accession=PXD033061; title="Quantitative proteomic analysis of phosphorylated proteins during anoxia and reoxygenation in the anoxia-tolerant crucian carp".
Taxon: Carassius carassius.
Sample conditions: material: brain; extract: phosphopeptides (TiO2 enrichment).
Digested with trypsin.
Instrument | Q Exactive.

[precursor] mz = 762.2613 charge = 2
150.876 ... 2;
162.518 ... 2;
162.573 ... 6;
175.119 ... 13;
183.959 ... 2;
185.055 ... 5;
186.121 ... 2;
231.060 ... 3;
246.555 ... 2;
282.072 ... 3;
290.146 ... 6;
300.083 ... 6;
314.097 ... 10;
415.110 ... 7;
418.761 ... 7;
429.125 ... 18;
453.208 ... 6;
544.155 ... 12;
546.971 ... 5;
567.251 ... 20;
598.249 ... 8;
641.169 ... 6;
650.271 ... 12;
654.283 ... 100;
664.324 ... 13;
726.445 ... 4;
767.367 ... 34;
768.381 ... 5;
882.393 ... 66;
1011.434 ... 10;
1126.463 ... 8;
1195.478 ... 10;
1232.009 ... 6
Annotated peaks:
175.119: y1 +R
290.146: y2 +D
453.208: y3 +Y
567.251: y4 +N
654.283: y5 +S
767.367: y6 +L
882.393: y7 +D
1011.434: y8 +E
1126.463: y9 +D
231.060: b2 +DD
1195.478: y10-H3PO4
598.249: y10-H3PO4++
300.083: b3-H3PO4
415.110: b4-H3PO4
544.155: b5-H3PO4
Peptide: DDS(+79.97)DEDLSNYDR (very high)
Modified residues: phosphorylation on S3
Formula: C56H83N16O32P
Precursor error: -1.1 ppm
Explained intensity: 73%
Protein match: Prostaglandin E synthase 3 (LOC113070279, A0A6P6MSD0)
Measured neutral mass: 1522.508 Da
Specificity: one end was not made by the enzyme
Order taken from the database: none